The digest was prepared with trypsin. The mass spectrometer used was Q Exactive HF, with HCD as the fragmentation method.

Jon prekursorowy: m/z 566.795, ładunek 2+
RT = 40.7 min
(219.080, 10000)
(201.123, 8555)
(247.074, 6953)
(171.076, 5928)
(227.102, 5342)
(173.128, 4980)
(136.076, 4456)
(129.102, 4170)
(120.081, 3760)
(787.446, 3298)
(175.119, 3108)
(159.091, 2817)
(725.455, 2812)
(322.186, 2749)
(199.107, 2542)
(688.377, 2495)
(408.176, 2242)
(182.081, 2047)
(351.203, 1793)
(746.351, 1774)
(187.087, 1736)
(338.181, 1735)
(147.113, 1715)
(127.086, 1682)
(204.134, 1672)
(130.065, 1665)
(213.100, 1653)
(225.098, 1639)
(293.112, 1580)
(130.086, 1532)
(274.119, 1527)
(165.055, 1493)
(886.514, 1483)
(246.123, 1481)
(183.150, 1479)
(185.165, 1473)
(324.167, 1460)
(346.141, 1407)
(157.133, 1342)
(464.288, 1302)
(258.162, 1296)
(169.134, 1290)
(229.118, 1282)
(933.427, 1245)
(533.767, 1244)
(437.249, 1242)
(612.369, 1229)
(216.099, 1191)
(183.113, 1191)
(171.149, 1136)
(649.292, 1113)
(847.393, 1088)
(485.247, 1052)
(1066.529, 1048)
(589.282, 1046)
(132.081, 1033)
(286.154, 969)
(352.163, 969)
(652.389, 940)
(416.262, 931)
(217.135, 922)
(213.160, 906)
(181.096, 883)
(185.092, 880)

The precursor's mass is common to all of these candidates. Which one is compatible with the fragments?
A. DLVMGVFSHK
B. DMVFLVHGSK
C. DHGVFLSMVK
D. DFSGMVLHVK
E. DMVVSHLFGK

Answer: E

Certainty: confident
Interpreted peaks:
147.113 → y1
204.134 → y2
351.203 → y3
464.288 → y4
688.377 → y6
787.446 → y7
886.514 → y8
247.074 → b2
346.141 → b3
129.102 → y1-H2O
130.086 → y1-NH3
219.080 → a2
324.167 → int VSH
338.181 → int SHL
437.249 → int VSHL
485.247 → int SHLF
120.081 → imm F